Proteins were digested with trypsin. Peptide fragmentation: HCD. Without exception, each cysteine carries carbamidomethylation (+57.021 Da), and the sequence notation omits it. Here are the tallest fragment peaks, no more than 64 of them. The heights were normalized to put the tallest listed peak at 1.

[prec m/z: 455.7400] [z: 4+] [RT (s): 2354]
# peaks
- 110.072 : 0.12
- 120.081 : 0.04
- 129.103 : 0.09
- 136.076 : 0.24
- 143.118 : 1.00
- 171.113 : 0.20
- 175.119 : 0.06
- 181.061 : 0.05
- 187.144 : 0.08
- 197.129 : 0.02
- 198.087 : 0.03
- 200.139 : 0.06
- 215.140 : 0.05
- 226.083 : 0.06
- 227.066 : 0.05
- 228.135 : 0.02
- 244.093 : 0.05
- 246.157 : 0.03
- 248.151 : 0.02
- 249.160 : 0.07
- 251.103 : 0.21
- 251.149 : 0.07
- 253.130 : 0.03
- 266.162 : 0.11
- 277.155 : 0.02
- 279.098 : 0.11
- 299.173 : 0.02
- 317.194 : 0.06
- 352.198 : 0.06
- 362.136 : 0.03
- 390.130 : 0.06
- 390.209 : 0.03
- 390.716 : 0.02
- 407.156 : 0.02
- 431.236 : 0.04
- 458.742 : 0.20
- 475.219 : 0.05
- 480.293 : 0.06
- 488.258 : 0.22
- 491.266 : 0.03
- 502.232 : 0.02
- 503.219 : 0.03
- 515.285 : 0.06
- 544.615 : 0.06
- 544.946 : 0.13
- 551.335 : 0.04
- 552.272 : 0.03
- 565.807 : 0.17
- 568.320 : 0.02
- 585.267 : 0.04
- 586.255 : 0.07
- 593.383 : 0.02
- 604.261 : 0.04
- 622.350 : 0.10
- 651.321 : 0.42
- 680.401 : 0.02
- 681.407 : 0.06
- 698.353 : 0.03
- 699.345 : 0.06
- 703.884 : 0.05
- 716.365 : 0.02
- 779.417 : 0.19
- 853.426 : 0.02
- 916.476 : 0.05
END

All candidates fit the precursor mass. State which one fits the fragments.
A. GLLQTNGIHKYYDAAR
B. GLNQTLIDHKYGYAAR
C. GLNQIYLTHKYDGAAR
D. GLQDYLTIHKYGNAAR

Answer: D
The b and y ions that match come to 4 for A, 4 for B, 4 for C and 16 for D.

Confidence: very strong
Marked peaks:
143.12,a2
651.32,y6
136.08,immonium Y
488.26,y5
251.10,DY-CO internal
171.11,b2
458.74,y8^2+
779.42,y7
565.81,y10^2+
110.07,immonium H
279.10,DY internal
266.16,HK internal
622.35,y11^2+
187.14,LT-CO internal
249.16,YL-CO internal
251.15,IH internal
515.29,y9^2+
175.12,y1
352.20,TIH internal
480.29,TIHK internal
317.19,y3
916.48,y8
244.09,QD internal
703.88,y12^2+
215.14,LT internal
431.24,y4
390.21,y7^2+
246.16,y2
407.16,QDY internal
299.17,b3
197.13,LT-H2O internal
277.16,YL internal